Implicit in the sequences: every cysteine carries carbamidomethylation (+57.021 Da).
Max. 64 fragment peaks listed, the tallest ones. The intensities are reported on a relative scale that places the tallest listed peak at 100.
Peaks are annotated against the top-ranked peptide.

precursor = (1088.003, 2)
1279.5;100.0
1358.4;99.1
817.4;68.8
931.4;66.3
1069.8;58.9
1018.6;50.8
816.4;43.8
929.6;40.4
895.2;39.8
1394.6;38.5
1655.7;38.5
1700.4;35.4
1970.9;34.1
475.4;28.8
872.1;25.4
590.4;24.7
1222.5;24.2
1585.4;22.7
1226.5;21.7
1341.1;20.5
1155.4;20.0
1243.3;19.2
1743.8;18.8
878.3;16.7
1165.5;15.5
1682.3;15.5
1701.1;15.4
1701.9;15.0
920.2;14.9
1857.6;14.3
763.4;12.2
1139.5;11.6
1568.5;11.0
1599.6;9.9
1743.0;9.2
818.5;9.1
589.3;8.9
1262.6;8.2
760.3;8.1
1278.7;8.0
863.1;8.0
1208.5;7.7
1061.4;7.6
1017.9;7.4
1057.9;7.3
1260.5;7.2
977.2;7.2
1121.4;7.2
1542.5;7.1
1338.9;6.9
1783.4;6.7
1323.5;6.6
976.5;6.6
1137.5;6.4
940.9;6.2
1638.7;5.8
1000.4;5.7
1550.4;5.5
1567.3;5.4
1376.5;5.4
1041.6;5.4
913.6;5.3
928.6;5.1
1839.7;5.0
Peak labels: y5 = 475.4, y6 = 590.4, y8 = 760.3, y9 = 817.4, y10 = 931.4, y11 = 1018.6, y12 = 1165.5, y13 = 1222.5, y14 = 1279.5, y15 = 1394.6, y18 = 1655.7, y19 = 1743.0, y19++ = 872.1, y20 = 1857.6, y20++ = 929.6, y21 = 1970.9, b14 = 1358.4, b18 = 1700.4, y10-H2O = 913.6, y11-H2O = 1000.4, y14-NH3 = 1262.6, y15-H2O = 1376.5, y18-NH3 = 1638.7, y19-H2O++ = 863.1, y20-H2O = 1839.7, b8-H2O = 763.4, b9-H2O = 878.3, b12-H2O = 1139.5, b13-H2O = 1226.5, b17-NH3 = 1568.5, y9 isotope = 818.5
Proposed peptides:
1. GFLN(deam)SGGFDGGFSNGGLN(deam)TGGLK (confidence 80%)
Observed mass: 2173.991 Da

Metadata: The sample analysed here came from Nephila pilipes. Recorded for this sample: material: dragline silk. Protease for the digest: trypsin. What were the spectra measured on? LTQ Orbitrap. Fragment masses are of low resolution, good to about 0.5 m/z.